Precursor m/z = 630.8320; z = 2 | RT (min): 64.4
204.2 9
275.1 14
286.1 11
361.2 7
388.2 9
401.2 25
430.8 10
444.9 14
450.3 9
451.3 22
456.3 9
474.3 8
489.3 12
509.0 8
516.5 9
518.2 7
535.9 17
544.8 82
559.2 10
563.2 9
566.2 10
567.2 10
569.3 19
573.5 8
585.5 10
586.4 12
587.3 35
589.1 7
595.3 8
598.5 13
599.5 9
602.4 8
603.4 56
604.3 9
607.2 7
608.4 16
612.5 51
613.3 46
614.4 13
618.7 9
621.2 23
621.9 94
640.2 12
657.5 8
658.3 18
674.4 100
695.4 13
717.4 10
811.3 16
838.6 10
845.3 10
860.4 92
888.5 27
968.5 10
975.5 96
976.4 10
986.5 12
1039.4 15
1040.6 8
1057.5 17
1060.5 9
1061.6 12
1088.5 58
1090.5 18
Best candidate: TALDWANTLAGK 99%
Calculated mass: 1259.6510 Da; Bond coverage: 9 of 11; Residues the ladder does not order: T1-A2, G11-K12
Peak assignments:
204.2 y2
275.1 y3
388.2 y4
489.3 y5
603.4 y6
674.4 y7
860.4 y8
430.8 y8^2+
975.5 y9
1088.5 y10
544.8 y10^2+
286.1 b3
401.2 b4
587.3 b5
658.3 b6
986.5 b9
1057.5 b10
569.3 b5-H2O
640.2 b6-H2O
968.5 b9-H2O
1039.4 b10-H2O
559.2 a5
621.9 prec-H2O^2+
604.3 y6 isotope
976.4 y9 isotope
1040.6 b10-H2O isotope

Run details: Protein cleavage by trypsin. MS2 spectra: CID, acquired on LTQ Orbitrap Velos. MS2 resolution: low (0.5 m/z tolerance).